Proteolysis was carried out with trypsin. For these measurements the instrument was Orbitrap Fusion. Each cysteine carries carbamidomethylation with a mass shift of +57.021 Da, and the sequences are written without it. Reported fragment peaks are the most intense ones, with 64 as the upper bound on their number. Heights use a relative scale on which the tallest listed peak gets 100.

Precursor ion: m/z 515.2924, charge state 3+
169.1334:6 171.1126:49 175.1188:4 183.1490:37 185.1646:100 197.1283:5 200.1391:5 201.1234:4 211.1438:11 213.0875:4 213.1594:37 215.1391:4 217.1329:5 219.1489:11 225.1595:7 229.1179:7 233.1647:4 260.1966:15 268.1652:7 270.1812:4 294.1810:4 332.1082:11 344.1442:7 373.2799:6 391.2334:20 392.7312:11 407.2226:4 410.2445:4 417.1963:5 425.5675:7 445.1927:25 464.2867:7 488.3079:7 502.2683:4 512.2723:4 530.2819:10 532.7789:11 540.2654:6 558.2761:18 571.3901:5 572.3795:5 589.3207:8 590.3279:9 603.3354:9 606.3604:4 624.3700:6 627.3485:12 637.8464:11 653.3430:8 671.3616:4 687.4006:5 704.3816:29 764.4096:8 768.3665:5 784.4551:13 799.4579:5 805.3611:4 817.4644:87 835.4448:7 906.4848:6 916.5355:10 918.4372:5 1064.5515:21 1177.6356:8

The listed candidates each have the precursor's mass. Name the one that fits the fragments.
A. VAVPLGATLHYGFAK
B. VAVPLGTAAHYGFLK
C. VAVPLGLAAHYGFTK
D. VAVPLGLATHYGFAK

B
Looking at matched b and y ions, we get 9 for A, 13 for B, 7 for C and 8 for D.

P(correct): 0.99
Fragment ions:
171.1126  b2
260.1966  y2
268.1652  int(AVP)
270.1812  b3
425.5675  y12(3+)
464.2867  y4
532.7789  y10(2+)
589.3207  y11(2+)
627.3485  y5
637.8464  y12(2+)
764.4096  y6
835.4448  y7
906.4848  y8
1064.5515  y10
1177.6356  y11